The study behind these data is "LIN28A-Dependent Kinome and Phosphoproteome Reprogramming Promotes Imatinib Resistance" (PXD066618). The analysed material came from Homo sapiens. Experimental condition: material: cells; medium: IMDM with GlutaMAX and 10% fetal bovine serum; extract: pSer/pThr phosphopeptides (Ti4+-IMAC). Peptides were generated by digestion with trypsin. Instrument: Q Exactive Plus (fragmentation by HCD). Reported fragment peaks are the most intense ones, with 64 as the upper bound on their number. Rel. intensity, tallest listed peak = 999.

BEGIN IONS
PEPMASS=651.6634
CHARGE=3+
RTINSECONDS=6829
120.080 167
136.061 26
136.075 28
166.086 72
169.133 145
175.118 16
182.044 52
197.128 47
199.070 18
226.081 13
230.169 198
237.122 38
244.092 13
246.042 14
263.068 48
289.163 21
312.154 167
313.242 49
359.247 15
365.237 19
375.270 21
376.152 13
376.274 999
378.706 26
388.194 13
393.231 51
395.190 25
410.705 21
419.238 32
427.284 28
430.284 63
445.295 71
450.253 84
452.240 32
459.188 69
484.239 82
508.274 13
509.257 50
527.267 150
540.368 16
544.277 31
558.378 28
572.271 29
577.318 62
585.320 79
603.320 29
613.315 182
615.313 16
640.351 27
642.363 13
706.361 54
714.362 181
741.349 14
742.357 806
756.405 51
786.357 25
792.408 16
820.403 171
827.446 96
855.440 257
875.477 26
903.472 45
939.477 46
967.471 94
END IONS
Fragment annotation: 376.274 [y1], 527.267 [y2], 640.351 [y3], 393.231 [b1], 450.253 [b2], 613.315 [b3], 742.357 [b4], 855.440 [b5], 359.247 [y1-NH3], 509.257 [y2-H2O], 365.237 [a1], 585.320 [a3], 714.362 [a4], 827.446 [a5], 169.133 [int. PV-CO], 197.128 [int. PV], 263.068 [int. DM[+15.9949]], 312.154 [int. PVD], 376.152 [int. DM[+15.9949]L], 459.188 [int. PVDM[+15.9949]], 572.271 [int. PVDM[+15.9949]L], 136.075 [imm. Y], 230.169 [whole tag]
Best hit: [+229.1629]-YGYEIPVDM[+15.9949]LC[+47.9847]K[+229.1629], 0.90
Formula: C81[13C]8H139N15[15N]2O27S2; Theoretical neutral mass: 1951.9677 Da; Precursor mass error: +0.4 ppm; Matched intensity: 69%; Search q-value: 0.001; Protein match: Proteasome subunit alpha type-6 (PSMA6, P60900); Protein's organism: Homo sapiens; Measured neutral mass: 1951.968 Da